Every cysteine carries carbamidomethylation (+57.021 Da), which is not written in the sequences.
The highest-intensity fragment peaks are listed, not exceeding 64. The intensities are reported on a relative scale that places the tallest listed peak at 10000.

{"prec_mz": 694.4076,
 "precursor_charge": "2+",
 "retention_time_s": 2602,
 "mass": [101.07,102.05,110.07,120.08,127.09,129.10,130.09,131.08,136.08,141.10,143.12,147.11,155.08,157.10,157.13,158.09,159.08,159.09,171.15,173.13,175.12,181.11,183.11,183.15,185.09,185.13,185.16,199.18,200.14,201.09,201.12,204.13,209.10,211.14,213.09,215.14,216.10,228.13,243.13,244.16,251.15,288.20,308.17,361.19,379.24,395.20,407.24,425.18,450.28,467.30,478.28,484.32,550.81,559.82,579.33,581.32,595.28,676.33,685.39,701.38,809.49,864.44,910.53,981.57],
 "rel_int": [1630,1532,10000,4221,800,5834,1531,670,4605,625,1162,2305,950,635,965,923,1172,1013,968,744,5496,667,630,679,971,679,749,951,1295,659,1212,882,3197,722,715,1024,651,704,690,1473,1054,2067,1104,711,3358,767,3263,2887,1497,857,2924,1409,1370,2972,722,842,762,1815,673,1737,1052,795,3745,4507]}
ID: VGLHATDPLPLVR (confidence 0.99)
Mods: none | Monoisotopic mass: 1386.7983 Da | Bond coverage: 7 of 12 | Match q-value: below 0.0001 | Neutral mass: 1386.801 Da | Order taken from the database: V1-G2, D7-L9, P10-V12
Explained peaks:
| m/z | ion |
|---|---|
| 175.12 | y(1) |
| 484.32 | y(4) |
| 809.49 | y(7) |
| 910.53 | y(8) |
| 981.57 | y(9) |
| 559.82 | y(10)²⁺ |
| 157.10 | b(2) |
| 407.24 | b(4) |
| 478.28 | b(5) |
| 579.33 | b(6) |
| 158.09 | y(1)-NH3 |
| 467.30 | y(4)-NH3 |
| 550.81 | y(10)-H2O²⁺ |
| 676.33 | b(7)-H2O |
| 129.10 | a(2) |
| 379.24 | a(4) |
| 450.28 | a(5) |
| 181.11 | int. HA-CO |
| 183.15 | int. PL-CO |
| 185.09 | int. DP-CO |
| 209.10 | int. HA |
| 211.14 | int. PL |
| 213.09 | int. DP |
| 251.15 | int. LH |
| 308.17 | int. GLH |
| 425.18 | int. HATD |
| 110.07 | immonium H |

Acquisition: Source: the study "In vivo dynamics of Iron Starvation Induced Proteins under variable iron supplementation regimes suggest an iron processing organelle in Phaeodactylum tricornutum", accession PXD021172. The biological material was derived from Phaeodactylum tricornutum. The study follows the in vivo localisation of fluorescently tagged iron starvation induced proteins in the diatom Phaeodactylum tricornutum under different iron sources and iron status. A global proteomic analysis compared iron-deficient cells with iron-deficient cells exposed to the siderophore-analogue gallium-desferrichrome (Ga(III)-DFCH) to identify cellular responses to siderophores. Recorded for this sample: material: cells. For digestion, trypsin was used. The measurements were made on Q Exactive Plus.